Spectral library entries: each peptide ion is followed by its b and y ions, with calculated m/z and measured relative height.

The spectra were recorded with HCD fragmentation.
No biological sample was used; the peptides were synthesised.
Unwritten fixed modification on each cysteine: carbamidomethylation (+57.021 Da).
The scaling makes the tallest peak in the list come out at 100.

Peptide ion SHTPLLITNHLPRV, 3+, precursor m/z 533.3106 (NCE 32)
- 225.098 | 100 [b2]
- 311.195 | 10 [y5^2]
- 325.187 | 3 [b6^2]
- 326.146 | 36 [b3]
- 368.217 | 5 [y6^2]
- 371.240 | 39 [y3]
- 418.741 | 12 [y7^2]
- 475.283 | 7 [y8^2]
- 484.324 | 20 [y4]
- 531.825 | 10 [y9^2]
- 536.283 | 6 [b5]
- 588.367 | 8 [y10^2]
- 621.383 | 19 [y5]
- 636.893 | 48 [y11^2]
- 649.367 | 12 [b6]
- 687.417 | 23 [y12^2]
- 735.426 | 17 [y6]
- 762.451 | 3 [b7]
- 949.558 | 18 [y8]
- 977.541 | 4 [b9]
- 1062.642 | 13 [y9]
- 1175.726 | 4 [y10]

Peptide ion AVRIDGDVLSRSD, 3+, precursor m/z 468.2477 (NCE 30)
- 134.045 | 6 [y1]
- 171.113 | 3 [b2]
- 221.077 | 2 [y2]
- 289.151 | 10 [y5^2]
- 327.214 | 4 [b3]
- 364.190 | 8 [b7^2]
- 377.178 | 6 [y3]
- 440.298 | 3 [b4]
- 464.210 | 100 [y4]
- 555.325 | 9 [b5]
- 577.294 | 85 [y5]
- 591.833 | 3 [b11^2]
- 612.346 | 6 [b6]
- 616.815 | 8 [y11^2]
- 666.349 | 3 [y12^2]
- 676.362 | 8 [y6]
- 727.373 | 100 [b7]
- 826.442 | 33 [b8]
- 848.411 | 1 [y8]

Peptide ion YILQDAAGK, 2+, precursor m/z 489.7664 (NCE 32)
- 147.113 | 3 [y1]
- 204.134 | 12 [y2]
- 275.171 | 16 [y3]
- 277.155 | 23 [b2]
- 346.208 | 18 [y4]
- 351.693 | 3 [y7^2]
- 390.239 | 2 [b3]
- 461.235 | 26 [y5]
- 589.294 | 23 [y6]
- 702.378 | 100 [y7]
- 815.462 | 12 [y8]